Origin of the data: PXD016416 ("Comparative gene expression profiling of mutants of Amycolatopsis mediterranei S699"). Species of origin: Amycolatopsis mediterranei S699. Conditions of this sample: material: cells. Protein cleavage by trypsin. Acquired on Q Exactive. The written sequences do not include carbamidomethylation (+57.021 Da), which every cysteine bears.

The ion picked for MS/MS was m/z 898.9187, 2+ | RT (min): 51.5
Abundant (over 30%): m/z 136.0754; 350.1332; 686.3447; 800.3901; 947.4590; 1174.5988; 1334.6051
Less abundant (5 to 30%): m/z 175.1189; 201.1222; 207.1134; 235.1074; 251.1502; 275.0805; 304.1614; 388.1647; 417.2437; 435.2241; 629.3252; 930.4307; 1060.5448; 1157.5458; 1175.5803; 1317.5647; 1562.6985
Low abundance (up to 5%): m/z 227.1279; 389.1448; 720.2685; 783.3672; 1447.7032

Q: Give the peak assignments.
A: 136.08 -> imm(Y), 175.12 -> y(1), 207.11 -> a(2), 235.11 -> b(2), 275.08 -> internal CN, 304.16 -> y(2), 350.13 -> b(3), 388.16 -> internal LCN, 417.24 -> y(3), 629.33 -> y(5), 686.34 -> y(6), 720.27 -> b(6)-NH3, 783.37 -> y(7)-NH3, 800.39 -> y(7), 930.43 -> y(8)-NH3, 947.46 -> y(8), 1060.54 -> y(9), 1157.55 -> y(10)-NH3, 1174.60 -> y(10), 1334.61 -> y(11), 1447.70 -> y(12)

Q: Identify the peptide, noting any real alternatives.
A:
  YADLCNLFNGPDLER (very strong)

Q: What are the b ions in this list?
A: b2 and b3.

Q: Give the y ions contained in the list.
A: y1, y2, y3, y5, y6, y7, y8, y9, y10, y11 and y12.